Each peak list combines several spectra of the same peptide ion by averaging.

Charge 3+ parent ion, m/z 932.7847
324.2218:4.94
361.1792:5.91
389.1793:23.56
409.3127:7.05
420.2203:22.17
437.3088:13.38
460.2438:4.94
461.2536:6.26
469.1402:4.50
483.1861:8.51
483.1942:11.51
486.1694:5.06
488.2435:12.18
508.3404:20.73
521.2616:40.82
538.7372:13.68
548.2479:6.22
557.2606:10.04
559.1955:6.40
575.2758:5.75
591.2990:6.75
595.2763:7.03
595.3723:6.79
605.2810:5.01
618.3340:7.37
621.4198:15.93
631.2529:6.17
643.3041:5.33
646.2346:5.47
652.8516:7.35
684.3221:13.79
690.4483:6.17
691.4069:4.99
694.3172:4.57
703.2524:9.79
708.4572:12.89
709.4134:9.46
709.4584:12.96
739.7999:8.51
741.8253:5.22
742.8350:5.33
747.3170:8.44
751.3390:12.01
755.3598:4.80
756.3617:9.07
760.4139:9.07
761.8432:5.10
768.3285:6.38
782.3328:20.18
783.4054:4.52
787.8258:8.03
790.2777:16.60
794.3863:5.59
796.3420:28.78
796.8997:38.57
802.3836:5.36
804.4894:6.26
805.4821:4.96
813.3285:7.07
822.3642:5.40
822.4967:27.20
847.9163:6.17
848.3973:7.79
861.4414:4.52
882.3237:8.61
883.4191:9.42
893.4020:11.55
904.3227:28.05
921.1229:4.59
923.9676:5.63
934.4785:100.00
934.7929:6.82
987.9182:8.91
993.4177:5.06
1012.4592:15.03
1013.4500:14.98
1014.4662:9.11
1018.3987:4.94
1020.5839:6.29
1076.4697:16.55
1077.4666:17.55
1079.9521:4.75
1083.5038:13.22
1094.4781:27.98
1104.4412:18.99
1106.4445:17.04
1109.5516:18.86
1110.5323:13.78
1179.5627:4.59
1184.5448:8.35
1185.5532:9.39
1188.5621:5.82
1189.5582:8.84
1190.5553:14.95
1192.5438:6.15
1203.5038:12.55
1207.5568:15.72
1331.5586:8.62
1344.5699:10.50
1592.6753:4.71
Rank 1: PIILALSNPTSQ[+0.9840]SEC[+57.0215]TAEQAYTWSK
Conf.: 0.99
Calculated monoisotopic mass: 2795.3324 Da
Explained intensity: 28%
Order taken from the database: P1-I3, P9-T10, S11-E14, W23-K25
Ions assigned: 324.2218 -> b3, 409.3127 -> a4, 420.2203 -> y3, 437.3088 -> b4, 508.3404 -> b5, 521.2616 -> y4, 621.4198 -> b6, 631.2529 -> internal PTSQ[+0.9840]SE, 684.3221 -> y5, 690.4483 -> b7-H2O, 708.4572 -> b7, 755.3598 -> y6, 804.4894 -> b8-H2O, 805.4821 -> b8-NH3, 822.4967 -> b8, 883.4191 -> y7, 987.9182 -> y17^2, 1012.4592 -> y8, 1013.4500 -> y8 M+1, 1014.4662 -> y8 M+2, 1020.5839 -> b10, 1079.9521 -> y19-NH3^2, 1083.5038 -> y9, 1184.5448 -> y10, 1185.5532 -> y10 M+1, 1344.5699 -> y11

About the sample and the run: Origin (species): Zea mays. Fragmented using CID.